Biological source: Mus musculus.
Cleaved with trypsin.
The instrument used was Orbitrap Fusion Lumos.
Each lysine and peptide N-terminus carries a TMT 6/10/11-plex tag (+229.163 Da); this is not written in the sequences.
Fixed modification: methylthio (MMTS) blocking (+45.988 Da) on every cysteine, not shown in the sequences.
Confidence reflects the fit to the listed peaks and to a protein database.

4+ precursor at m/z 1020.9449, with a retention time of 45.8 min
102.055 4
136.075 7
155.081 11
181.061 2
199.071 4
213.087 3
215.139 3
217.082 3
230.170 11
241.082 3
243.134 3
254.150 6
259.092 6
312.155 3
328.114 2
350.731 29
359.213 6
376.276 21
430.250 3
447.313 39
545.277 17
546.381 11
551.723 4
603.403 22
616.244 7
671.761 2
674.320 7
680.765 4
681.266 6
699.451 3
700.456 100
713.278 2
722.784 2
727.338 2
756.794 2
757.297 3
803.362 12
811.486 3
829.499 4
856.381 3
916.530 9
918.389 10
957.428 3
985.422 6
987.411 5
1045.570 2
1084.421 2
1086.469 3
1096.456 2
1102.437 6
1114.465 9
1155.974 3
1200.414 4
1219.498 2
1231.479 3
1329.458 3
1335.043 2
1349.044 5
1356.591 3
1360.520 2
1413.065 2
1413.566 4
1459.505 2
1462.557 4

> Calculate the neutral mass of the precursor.
4079.750 Da, where the mass equals 4 times (m/z − 1.00728).

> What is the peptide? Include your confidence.
#1 EADEEDS[Phospho]DEETSYPERSEQEEELESEPGVAK | 0.99

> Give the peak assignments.
102.055 immonium E, 136.075 immonium Y, 155.081 PG internal, 199.071 SE-H2O internal, 215.139 EL-CO internal, 217.082 SE internal, 230.170 whole tag, 241.082 EE-H2O internal, 243.134 EL internal, 254.150 PGV internal, 259.092 EE internal, 350.731 y(5)(2+), 359.213 b(1), 376.276 y(1), 430.250 b(2), 447.313 y(2), 545.277 b(3), 546.381 y(3), 603.403 y(4), 674.320 b(4), 700.456 y(5), 727.338 PERSEQ internal, 803.362 b(5), 811.486 y(6)-H2O, 829.499 y(6), 916.530 y(7), 918.389 b(6), 987.411 b(7)-H3PO4, 1045.570 y(8), 1102.437 b(8)-H3PO4, 1200.414 b(8), 1219.498 b(19)-H3PO4(2+), 1231.479 b(9)-H3PO4, 1329.458 b(9), 1360.520 b(10)-H3PO4, 1413.065 b(22)-H3PO4(2+), 1413.566 b(22)-H3PO4(2+) isotope

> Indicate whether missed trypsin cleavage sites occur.
1 (after R16).

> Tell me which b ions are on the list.
b1, b2, b3, b4, b5, b6, b8 and b9.